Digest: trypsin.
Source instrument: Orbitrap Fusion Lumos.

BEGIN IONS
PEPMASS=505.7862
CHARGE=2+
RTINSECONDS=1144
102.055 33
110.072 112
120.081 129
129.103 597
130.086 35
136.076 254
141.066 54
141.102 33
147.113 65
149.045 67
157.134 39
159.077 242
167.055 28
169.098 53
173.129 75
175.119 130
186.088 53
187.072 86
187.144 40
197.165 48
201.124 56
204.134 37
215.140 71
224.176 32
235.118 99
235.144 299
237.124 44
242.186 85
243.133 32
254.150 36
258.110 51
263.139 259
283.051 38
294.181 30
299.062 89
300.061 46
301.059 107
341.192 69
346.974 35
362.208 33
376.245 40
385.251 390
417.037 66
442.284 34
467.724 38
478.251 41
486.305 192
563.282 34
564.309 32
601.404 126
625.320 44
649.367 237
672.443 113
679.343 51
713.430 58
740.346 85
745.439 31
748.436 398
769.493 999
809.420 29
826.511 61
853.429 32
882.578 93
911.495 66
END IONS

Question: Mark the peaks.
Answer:
136.08 Y immonium
175.12 y1
235.14 a2
263.14 b2
362.21 b3
486.31 y4
649.37 y5
748.44 y6
911.50 y7

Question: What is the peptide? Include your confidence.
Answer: VYVYPTLR
Conf.: 98%
Probable second peptide in the scan: KLPASIILR, 2+, precursor 505.84. Ions: b2 242.19, y5 601.40, y6 672.44, y7 769.49, y8 882.58